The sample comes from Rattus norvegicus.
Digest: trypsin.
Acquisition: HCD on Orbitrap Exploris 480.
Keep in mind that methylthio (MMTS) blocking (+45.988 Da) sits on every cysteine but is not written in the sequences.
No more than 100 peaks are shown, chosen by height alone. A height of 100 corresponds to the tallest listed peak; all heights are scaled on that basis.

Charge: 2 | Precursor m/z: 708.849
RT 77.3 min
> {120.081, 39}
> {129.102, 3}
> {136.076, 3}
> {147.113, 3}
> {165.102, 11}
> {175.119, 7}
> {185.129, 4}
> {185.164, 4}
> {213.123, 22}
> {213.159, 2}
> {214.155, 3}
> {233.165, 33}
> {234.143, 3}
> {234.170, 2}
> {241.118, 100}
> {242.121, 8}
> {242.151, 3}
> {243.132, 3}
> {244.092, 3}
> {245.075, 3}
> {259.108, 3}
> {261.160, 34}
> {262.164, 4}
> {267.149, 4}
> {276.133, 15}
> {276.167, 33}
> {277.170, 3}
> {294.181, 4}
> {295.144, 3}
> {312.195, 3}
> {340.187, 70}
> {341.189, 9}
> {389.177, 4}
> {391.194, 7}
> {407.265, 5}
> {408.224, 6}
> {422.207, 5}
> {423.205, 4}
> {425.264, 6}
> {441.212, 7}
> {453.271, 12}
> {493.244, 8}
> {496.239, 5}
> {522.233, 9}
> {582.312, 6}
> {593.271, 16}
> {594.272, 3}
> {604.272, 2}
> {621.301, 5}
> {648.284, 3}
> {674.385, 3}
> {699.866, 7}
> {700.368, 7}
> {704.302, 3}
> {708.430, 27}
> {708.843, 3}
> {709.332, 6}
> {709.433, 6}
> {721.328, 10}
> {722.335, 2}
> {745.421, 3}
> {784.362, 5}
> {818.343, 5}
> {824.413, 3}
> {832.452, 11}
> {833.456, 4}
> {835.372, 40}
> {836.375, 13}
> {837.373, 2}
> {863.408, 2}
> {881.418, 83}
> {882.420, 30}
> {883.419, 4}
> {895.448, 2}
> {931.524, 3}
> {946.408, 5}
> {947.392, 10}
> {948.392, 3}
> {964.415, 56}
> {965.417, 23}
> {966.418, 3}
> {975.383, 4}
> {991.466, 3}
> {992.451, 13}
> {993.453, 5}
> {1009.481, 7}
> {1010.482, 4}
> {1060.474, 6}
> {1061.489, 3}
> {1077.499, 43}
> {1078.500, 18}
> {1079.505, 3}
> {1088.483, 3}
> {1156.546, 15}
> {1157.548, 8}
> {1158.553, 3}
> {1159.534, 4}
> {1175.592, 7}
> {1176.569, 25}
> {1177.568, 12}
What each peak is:
- y1, 147.113
- y2, 234.143
- y4, 422.207
- y5, 493.244
- y6, 621.301
- y7, 784.362
- y8, 881.418
- y8 2+, 441.212
- y9, 1009.481
- y10, 1156.546
- b2, 261.160
- b3, 408.224
- y1-H2O, 129.102
- y6-NH3, 604.272
- y8-H2O, 863.408
- y9-H2O, 991.466
- y9-NH3, 992.451
- y9-H2O 2+, 496.239
- a2, 233.165
- int FFQ, 423.205
- int PYQAGM, 648.284
- immonium F, 120.081
- immonium Y, 136.076
- a2 13C, 234.170
- b2 13C, 262.164
- y8 13C, 882.420
- y8 13C2, 883.419
- y9-NH3 13C, 993.453
- y9 13C, 1010.482
- y10 13C, 1157.548
- y10 13C2, 1158.553
Top candidate: LFFQPYQAGMSK - high
Mods: none | Formula: C67H97N15O17S | Theoretical neutral mass: 1415.6908 Da | Matched intensity: 31% | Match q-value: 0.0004 | Stretches of unproven order: L1-F2, G9-M10
Probable second peptide in the scan: QLDEVSASIDALR [z=2] - y1 175.119, b2 242.151, y6 674.385, y7 745.421, y8 832.452, y9 931.524, y11 1175.592